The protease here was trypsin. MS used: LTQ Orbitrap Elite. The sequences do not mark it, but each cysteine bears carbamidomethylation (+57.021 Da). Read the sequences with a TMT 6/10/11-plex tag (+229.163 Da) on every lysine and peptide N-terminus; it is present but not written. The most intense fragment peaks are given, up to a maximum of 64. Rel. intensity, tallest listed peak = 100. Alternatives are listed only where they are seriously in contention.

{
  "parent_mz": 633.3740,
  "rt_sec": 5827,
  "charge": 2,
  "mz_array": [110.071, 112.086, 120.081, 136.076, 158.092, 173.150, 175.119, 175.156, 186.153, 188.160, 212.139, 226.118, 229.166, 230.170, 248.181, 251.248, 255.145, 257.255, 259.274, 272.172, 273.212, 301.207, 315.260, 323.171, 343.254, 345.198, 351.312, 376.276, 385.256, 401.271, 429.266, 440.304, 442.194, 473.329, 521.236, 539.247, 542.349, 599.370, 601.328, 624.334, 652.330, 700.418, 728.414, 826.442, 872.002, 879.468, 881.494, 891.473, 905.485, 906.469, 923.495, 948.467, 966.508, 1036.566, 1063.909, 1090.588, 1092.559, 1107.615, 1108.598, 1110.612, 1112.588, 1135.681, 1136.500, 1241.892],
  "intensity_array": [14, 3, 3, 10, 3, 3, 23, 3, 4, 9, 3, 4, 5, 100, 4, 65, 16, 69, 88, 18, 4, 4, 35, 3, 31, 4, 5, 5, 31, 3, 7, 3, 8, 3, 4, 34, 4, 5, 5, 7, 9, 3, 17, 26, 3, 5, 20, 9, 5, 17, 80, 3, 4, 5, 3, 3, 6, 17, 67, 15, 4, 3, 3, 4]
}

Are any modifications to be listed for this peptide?
No.

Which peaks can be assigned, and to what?
175.119 [y(1) +R], 272.172 [y(2) +P], 385.256 [y(3) +I], 601.328 [y(5) +TD], 826.442 [y(7) +PQ], 923.495 [y(8) +P], 343.254 [b(1) +L], 440.304 [b(2) +P], 881.494 [b(6)], 158.092 [y(1)-NH3], 255.145 [y(2)-NH3], 905.485 [y(8)-H2O], 906.469 [y(8)-NH3], 315.260 [a(1)], 323.171 [int PPQ], 442.194 [int PQTD], 539.247 [int PPQTD], 652.330 [int PPQTDI], 112.086 [immonium R-NH3], 230.170 [whole tag]

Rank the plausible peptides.
LPPQTDIPR (prob. 0.99)

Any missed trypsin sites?
No missed sites.

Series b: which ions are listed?
b1, b2 and b6.